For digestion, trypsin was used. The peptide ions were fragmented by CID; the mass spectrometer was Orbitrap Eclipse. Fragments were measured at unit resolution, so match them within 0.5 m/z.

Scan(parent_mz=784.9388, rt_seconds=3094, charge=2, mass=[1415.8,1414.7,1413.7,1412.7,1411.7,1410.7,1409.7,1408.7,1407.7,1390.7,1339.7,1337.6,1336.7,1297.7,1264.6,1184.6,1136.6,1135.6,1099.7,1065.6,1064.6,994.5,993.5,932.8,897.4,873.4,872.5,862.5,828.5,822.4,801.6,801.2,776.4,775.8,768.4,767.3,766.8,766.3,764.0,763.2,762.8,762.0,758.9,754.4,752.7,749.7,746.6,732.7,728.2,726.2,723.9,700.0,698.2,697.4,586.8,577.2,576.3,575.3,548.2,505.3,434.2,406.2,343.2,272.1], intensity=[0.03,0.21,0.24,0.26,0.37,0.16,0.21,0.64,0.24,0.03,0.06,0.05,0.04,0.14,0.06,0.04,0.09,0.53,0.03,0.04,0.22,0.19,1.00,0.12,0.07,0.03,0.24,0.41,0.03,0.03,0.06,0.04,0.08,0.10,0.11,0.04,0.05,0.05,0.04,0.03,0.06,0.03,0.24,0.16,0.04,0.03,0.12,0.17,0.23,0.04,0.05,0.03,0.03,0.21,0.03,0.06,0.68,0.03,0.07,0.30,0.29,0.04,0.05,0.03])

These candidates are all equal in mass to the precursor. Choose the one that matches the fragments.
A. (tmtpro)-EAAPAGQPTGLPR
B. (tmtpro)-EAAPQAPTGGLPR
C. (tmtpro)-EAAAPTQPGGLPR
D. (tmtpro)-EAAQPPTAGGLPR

B. Number of matched b and y ions: 11 for A, 13 for B, 10 for C and 11 for D.

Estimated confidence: 0.99
Peak labels: 272.1 y2; 406.2 a1; 434.2 b1; 505.3 b2; 548.2 a3; 576.3 b3; 577.2 b3 13C; 697.4 y7; 698.2 y7 13C; 768.4 y8; 775.8 parent-H2O(2+); 801.6 b5; 872.5 b6; 873.4 b6 13C; 993.5 y10; 994.5 y10 13C; 1064.6 y11; 1065.6 y11 13C; 1099.7 a9; 1135.6 y12; 1136.6 y12 13C; 1184.6 b10; 1297.7 b11